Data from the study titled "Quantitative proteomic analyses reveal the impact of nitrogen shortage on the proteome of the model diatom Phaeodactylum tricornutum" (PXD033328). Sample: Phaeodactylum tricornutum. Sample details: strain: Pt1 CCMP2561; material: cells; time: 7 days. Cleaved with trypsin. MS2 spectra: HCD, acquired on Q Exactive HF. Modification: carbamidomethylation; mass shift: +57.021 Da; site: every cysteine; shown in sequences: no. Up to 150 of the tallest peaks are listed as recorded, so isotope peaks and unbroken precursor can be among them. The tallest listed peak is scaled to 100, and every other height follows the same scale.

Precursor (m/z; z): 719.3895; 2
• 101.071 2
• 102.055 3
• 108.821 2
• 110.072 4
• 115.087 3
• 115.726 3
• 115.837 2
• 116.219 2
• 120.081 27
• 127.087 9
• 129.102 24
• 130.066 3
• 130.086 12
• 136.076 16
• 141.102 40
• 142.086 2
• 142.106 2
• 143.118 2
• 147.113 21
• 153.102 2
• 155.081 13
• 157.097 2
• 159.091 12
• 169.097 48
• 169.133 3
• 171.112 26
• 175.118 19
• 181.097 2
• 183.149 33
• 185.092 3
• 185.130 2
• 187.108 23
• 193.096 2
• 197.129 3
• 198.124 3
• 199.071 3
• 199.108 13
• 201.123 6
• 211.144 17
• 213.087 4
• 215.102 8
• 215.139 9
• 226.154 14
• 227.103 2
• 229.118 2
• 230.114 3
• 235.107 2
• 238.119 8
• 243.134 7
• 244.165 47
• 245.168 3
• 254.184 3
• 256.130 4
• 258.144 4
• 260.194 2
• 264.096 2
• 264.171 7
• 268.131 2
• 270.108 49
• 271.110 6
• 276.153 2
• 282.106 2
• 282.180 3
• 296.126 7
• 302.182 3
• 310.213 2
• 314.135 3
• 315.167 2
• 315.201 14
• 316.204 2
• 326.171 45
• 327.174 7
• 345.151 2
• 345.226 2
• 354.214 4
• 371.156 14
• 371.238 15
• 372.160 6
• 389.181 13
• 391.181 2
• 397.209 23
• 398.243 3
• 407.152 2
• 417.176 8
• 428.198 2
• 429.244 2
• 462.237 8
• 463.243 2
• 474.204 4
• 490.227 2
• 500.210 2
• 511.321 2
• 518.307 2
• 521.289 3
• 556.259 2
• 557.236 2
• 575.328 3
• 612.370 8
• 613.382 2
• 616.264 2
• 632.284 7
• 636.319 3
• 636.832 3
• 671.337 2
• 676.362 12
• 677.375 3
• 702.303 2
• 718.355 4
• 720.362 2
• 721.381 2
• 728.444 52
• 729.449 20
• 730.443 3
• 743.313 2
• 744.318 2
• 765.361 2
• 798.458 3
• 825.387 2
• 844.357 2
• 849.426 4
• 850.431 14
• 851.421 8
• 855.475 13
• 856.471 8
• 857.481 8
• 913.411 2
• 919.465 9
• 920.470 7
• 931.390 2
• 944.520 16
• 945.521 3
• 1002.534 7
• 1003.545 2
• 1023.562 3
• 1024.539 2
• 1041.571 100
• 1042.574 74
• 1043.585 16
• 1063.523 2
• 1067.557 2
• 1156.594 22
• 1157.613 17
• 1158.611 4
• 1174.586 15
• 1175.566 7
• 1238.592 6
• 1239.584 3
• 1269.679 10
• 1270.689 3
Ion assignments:
- 102.055: immonium E
- 120.081: immonium F
- 141.102: a2
- 142.106: a2 M+1
- 169.097: b2
- 175.118: y1
- 254.184: a3
- 264.171: b3-H2O
- 282.180: b3
- 314.135: int. PSE
- 326.171: int. PID
- 327.174: int. PID M+1
- 354.214: y3-NH3
- 371.238: y3
- 397.209: b4
- 429.244: y7²⁺
- 518.307: y4
- 521.289: y9²⁺
- 671.337: int. PSEPLF
- 728.444: y6
- 729.449: y6 M+1
- 944.520: y8
- 945.521: y8 M+1
- 1023.562: y9-H2O
- 1024.539: y9-NH3
- 1041.571: y9
- 1042.574: y9 M+1
- 1043.585: y9 M+2
- 1156.594: y10
- 1269.679: y11
- 1270.689: y11 M+1
Top candidate: APIDPSEPLFPVR
Reliability: near certain, 99%
Modifications: none; Calculated mass: 1436.7664 Da; Precursor mass error: -1.3 ppm; Intensity explained: 43%; Order not fixed by the main ion series: A1-P2, P8-L9, P11-V12